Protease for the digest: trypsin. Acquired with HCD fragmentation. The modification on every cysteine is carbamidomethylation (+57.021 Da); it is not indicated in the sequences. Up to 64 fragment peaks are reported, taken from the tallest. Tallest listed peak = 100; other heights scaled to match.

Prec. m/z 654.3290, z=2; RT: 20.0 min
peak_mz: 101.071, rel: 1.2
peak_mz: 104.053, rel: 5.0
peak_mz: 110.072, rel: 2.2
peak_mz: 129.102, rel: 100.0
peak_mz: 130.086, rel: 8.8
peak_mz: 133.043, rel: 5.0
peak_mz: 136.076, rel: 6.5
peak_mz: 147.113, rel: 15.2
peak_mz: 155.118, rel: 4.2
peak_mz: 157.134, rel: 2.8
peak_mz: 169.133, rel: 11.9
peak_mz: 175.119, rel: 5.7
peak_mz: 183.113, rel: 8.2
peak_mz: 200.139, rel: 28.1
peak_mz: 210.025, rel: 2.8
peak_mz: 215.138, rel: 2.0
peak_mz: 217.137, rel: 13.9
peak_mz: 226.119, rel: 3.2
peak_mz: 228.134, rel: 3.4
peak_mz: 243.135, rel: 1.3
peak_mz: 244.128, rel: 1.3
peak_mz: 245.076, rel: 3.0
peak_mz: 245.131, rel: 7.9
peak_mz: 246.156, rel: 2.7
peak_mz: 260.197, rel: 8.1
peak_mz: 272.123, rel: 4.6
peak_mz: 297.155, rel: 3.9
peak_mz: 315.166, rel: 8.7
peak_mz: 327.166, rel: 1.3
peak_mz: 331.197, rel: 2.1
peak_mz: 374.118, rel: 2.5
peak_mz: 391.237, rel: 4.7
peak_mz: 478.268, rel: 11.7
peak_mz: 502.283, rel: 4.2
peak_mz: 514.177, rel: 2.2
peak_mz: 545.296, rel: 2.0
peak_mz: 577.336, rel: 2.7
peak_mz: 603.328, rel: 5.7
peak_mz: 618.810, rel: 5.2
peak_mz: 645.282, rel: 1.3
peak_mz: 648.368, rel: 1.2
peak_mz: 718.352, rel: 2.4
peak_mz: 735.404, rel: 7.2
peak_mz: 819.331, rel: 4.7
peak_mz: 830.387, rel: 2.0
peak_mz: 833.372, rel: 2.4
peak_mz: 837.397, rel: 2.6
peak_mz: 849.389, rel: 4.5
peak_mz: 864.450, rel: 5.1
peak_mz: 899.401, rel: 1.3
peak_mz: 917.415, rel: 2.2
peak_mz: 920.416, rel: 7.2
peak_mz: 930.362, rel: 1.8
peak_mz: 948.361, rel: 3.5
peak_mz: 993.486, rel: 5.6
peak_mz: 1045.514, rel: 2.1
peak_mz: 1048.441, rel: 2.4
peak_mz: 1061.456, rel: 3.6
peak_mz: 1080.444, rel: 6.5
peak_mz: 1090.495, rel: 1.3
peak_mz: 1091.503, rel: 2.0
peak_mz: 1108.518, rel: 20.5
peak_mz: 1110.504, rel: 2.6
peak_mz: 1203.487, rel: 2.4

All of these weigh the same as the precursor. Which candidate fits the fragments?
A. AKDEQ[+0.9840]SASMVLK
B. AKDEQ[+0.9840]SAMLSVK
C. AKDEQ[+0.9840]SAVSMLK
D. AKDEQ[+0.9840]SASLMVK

C, AKDEQ[+0.9840]SAVSMLK. A count of matched b and y ions gives 12 for A, 10 for B, 15 for C and 10 for D.

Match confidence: near certain
Annotation: y1-H2O 129.102; b2 200.139; y10 1108.518; y1 147.113; y4 478.268; y1-NH3 130.086; b3 315.166; b2-NH3 183.113; y2 260.197; y7 735.404; y9 993.486; y11++ 618.810; y8 864.450; Imm-M 104.053; y3 391.237; b3-H2O 297.155; y5 577.336; internal DEQ[+0.9840] 374.118; b9 917.415; b8 830.387; b9-H2O 899.401; y6 648.368